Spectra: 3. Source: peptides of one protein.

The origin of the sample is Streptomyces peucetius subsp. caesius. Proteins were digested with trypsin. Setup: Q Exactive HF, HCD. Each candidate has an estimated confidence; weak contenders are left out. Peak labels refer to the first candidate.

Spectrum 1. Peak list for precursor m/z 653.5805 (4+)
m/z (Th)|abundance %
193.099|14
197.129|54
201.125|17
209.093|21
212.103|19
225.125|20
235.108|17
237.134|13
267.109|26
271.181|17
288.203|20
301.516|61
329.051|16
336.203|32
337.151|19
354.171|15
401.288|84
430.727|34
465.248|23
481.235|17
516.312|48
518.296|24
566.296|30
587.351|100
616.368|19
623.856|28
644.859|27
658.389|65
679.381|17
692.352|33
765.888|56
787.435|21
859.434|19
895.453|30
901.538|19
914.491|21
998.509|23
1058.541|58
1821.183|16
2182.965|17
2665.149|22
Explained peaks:
288.20 → y2
401.29 → y3
516.31 → y4
587.35 → y5
658.39 → y6
787.44 → y7
692.35 → y12²⁺
765.89 → y13²⁺
336.20 → b3
465.25 → b4
566.30 → b5
679.38 → b6
895.45 → b8
271.18 → y2-NH3
212.10 → NP internal
237.13 → VH internal
267.11 → HE internal
Best match: VVHETLTDWFDRNPNEAADIIR
Confidence: very strong, 99%

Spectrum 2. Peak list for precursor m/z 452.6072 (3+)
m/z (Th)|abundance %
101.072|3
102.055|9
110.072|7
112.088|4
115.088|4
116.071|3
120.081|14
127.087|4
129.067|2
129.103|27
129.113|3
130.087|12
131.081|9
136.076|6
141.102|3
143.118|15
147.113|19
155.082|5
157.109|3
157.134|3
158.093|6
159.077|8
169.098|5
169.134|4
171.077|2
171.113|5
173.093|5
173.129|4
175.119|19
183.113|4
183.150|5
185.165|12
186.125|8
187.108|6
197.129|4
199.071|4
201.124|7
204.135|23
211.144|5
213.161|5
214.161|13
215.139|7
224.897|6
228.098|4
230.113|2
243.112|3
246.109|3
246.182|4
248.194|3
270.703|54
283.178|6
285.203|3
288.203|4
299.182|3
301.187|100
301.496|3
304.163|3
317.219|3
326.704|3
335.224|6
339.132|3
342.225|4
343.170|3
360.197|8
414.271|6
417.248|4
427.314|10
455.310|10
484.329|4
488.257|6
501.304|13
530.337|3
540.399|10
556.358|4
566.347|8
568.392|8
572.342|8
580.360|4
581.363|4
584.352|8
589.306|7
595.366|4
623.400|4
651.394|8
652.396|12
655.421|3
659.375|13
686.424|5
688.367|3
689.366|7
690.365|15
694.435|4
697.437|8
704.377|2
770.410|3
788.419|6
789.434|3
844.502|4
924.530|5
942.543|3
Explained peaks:
147.11 → y1
204.14 → y2
301.19 → y3
414.27 → y4
501.30 → y5
572.34 → y6
659.38 → y7
788.42 → y8
285.20 → b2
342.23 → b3
455.31 → b4
568.39 → b5
697.44 → b6
942.54 → b9
129.10 → y1-H2O
130.09 → y1-NH3
186.13 → y2-H2O
187.11 → y2-NH3
283.18 → y3-H2O
770.41 → y8-H2O
924.53 → b9-H2O
129.11 → a1
427.31 → a4
540.40 → a5
228.10 → SAS-H2O internal
246.11 → SAS internal
102.06 → imm(E)
112.09 → imm(R-NH3)
Best match: RKGLLESASLPGK
Confidence: very strong, 99%
Likely also present: AARLPAALTQGQR (3+, m/z 451.60): y1 175.12, b3 299.18, y3 360.20, y4 488.26, b6 580.36, y5 589.31, b7 651.39

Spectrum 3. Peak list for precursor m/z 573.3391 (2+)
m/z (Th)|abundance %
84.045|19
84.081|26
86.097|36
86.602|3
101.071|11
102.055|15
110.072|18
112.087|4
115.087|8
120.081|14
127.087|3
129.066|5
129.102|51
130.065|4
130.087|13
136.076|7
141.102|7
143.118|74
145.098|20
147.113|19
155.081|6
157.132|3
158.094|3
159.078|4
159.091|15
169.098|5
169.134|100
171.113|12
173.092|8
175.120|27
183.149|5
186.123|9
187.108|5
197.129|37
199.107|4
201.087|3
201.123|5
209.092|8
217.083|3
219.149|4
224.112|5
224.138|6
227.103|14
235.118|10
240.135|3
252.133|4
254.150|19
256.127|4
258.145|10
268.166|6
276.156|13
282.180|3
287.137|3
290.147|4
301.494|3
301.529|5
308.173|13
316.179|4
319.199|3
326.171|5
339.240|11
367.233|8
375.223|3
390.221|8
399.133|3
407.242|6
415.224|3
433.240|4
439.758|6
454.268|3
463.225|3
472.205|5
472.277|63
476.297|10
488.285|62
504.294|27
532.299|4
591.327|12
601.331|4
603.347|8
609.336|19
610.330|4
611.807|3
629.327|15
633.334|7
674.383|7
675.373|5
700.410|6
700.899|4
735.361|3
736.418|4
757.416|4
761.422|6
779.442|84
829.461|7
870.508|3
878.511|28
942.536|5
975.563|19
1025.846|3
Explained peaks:
147.11 → y1
276.16 → y2
375.22 → y3
472.28 → y4
609.34 → y5
779.44 → y7
390.22 → y7²⁺
878.51 → y8
439.76 → y8²⁺
975.56 → y9
488.29 → y9²⁺
171.11 → b2
268.17 → b3
367.23 → b4
129.10 → y1-H2O
130.09 → y1-NH3
258.15 → y2-H2O
454.27 → y4-H2O
591.33 → y5-H2O
143.12 → a2
339.24 → a4
169.13 → PV-CO internal
197.13 → PV internal
235.12 → HP internal
254.15 → PVG internal
308.17 → GIH internal
326.17 → PVE internal
407.24 → VGIH internal
504.29 → PVGIH internal
84.05 → imm(E-H2O)
84.08 → imm(K-NH3)
86.10 → imm(L/I)
102.06 → imm(E)
110.07 → imm(H)
Best match: GIPVGIHPVEK
Confidence: very strong, 99%

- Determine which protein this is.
  DNA gyrase subunit B (gyrB, A0ABY6II57).

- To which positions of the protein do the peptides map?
  GIPVGIHPVEK (105-115), VVHETLTDWFDRNPNEAADIIR (402-423), RKGLLESASLPGK (444-456).

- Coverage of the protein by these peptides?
  Out of 689 residues, 46; that is 7%.